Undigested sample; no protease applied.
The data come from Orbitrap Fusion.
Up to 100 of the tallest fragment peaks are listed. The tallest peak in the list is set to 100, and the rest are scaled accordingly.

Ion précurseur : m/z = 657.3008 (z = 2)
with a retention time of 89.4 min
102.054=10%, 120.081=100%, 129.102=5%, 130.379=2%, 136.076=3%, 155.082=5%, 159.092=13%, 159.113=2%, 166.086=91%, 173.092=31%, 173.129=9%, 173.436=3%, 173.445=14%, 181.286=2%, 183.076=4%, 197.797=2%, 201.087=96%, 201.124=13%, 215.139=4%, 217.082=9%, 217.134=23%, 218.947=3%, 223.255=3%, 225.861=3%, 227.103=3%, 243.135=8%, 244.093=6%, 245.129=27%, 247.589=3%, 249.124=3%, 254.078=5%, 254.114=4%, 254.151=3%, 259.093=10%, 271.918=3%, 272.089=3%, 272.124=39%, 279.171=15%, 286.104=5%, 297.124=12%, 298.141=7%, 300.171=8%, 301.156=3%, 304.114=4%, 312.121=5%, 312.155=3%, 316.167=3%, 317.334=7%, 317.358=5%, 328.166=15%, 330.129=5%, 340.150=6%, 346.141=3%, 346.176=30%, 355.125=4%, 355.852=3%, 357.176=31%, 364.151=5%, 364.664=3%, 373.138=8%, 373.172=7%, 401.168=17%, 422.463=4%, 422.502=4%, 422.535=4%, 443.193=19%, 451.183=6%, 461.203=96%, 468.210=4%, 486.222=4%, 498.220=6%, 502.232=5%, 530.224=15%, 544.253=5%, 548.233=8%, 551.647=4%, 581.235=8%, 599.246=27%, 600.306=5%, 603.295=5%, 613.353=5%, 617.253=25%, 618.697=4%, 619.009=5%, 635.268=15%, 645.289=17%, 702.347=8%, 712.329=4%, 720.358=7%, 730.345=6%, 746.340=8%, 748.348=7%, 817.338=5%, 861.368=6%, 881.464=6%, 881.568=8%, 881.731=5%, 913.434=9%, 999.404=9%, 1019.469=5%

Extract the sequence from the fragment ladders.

Charge 2+ and m/z 657.3008 put the neutral mass of the precursor at 1312.587 Da.

In the y series, reading runs from the C-terminus and begins at water plus a proton (19.018):
y1 166.086: +147.068 = F
y2 279.171: +113.085 = L/I
y ion 913.434: +634.263 = an unread stretch
From: last y ion; to: whole peptide (MH+); difference: 400.16 = an unread stretch

The b series is read from the N-terminus and starts from a proton (1.007):
b2 201.087: +200.080 = a gap consistent with A + E, or C + P
b3 272.124: +71.037 = A
b4 401.168: +129.044 = E
b5 498.220: +97.052 = P
b6 645.289: +147.069 = F
b7 746.340: +101.051 = T
b8 861.368: +115.028 = D

From b 861.368, y 279.171 and the neutral mass: 174.06 = a gap consistent with A + C, or S + S

These steps get as far as (200.080 Da)AEPFTD(174.06 Da)LF, leaving the gaps open. L stands for leucine or isoleucine, which have the same mass.

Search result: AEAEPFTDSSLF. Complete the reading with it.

AE weighs 200.080, for the gap of 200.080.
SS weighs 174.064, for the gap of 174.06.
Whole peptide: calculated 1312.582 Da, measured 1312.587.

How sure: 99%
Peak labels: 166.086 = y1 | 279.171 = y2 | 913.434 = y8 | 201.087 = b2 | 272.124 = b3 | 401.168 = b4 | 498.220 = b5 | 645.289 = b6 | 746.340 = b7 | 861.368 = b8 | 183.076 = b2-H2O | 254.114 = b3-H2O | 173.092 = a2 | 373.172 = a4 | 286.104 = internal-TDS-H2O | 298.141 = internal-AEP | 304.114 = internal-TDS | 312.121 = internal-EAE-H2O | 328.166 = internal-PFT-H2O | 330.129 = internal-EAE | 346.141 = internal-FTD-H2O | 346.176 = internal-PFT | 364.151 = internal-FTD | 451.183 = internal-FTDS | 461.203 = internal-PFTD | 548.233 = internal-PFTDS | 635.268 = internal-PFTDSS | 102.054 = imm. E | 120.081 = imm. F